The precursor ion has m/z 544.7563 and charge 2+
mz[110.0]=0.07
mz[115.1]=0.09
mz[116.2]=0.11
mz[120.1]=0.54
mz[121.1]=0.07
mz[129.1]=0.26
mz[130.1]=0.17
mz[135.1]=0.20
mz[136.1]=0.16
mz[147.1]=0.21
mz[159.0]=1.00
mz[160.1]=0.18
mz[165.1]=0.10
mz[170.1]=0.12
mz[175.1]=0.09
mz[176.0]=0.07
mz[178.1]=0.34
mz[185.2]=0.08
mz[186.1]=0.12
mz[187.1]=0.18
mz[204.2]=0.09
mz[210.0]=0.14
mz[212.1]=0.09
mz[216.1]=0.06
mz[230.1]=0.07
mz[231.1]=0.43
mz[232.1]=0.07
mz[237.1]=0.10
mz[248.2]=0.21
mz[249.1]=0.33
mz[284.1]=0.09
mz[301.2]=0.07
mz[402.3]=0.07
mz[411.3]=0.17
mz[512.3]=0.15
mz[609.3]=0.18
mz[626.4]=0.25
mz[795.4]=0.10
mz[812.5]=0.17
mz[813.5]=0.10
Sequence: EFWNTYTK, probability 0.99
Modified residues: none
Formula: C52H69N11O15
Calculated mass: 1087.4975 Da
Precursor mass error: +0.5 ppm
Explained intensity: 53%
Backbone bonds with an ion: 6 of 7
Precursor neutral mass: 1087.498 Da
Order not shown by the fragments: E1-F2
Identified fragments: 147.1: y1; 248.2: y2; 411.3: y3; 512.3: y4; 626.4: y5; 812.5: y6; 129.1: y1-H2O; 230.1: y2-H2O; 609.3: y5-NH3; 795.4: y6-NH3; 249.1: a2; 120.1: F immonium; 159.0: W immonium; 813.5: y6 isotope

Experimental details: The enzyme used for digestion was trypsin. Acquired with HCD fragmentation. MS2 resolution: low (0.5 m/z tolerance).